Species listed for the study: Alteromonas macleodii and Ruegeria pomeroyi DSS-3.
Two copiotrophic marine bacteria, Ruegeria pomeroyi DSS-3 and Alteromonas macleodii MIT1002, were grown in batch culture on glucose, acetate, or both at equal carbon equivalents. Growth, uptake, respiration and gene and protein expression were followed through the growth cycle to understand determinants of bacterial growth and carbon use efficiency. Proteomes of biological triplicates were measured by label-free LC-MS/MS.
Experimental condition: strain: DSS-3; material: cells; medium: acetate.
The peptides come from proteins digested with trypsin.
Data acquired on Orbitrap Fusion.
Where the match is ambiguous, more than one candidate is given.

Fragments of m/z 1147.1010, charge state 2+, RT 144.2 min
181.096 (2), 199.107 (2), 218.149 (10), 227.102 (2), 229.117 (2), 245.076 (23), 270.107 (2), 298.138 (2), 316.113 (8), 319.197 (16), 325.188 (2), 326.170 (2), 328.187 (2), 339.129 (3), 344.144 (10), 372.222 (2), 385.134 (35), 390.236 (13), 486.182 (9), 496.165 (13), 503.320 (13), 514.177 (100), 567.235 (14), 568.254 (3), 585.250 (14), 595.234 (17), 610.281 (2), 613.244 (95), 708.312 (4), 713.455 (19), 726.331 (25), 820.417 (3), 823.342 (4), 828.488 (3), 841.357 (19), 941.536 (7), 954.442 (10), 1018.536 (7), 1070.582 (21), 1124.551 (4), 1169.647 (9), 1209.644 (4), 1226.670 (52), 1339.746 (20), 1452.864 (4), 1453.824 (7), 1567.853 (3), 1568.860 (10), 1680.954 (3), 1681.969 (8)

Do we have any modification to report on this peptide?
Yes, the peptide bears cyclisation to pyroglutamate on the N-terminus.

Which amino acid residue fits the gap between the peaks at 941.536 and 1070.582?
Between the peaks lies a gap of 129.046, matching glutamate (E), for which the residue mass is 129.043.

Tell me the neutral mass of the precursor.
It comes to 2292.187 Da, via (m/z − 1.00728) × 2.

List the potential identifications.
(-17.03)-QSADEVLDLLGVENNPILATAK 99%

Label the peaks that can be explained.
218.149 y2; 229.117 internal-EV; 245.076 internal-DE; 270.107 b3; 316.113 internal-ADE; 319.197 y3; 325.188 internal-NPI; 328.187 internal-VLD; 344.144 internal-DEV; 372.222 y4-H2O; 385.134 b4; 390.236 y4; 486.182 a5; 496.165 b5-H2O; 503.320 y5; 514.177 b5; 585.250 a6; 595.234 b6-H2O; 613.244 b6; 708.312 b7-H2O; 713.455 y7; 726.331 b7; 823.342 b8-H2O; 841.357 b8; 941.536 y9; 954.442 b9; 1070.582 y10; 1124.551 b11; 1169.647 y11; 1209.644 y12-NH3; 1226.670 y12; 1339.746 y13; 1567.853 y15; 1680.954 y16

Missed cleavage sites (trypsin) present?
No, none.

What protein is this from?
Citrate synthase (gltA, Q5LRH1, Ruegeria pomeroyi), residues 323 to 344.

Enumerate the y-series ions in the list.
y2, y3, y4, y5, y7, y9, y10, y11, y12, y13, y15 and y16.

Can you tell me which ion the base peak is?
The signal at m/z 514.177 is annotated b5: the first 5 residues (QSADE), charge 1+.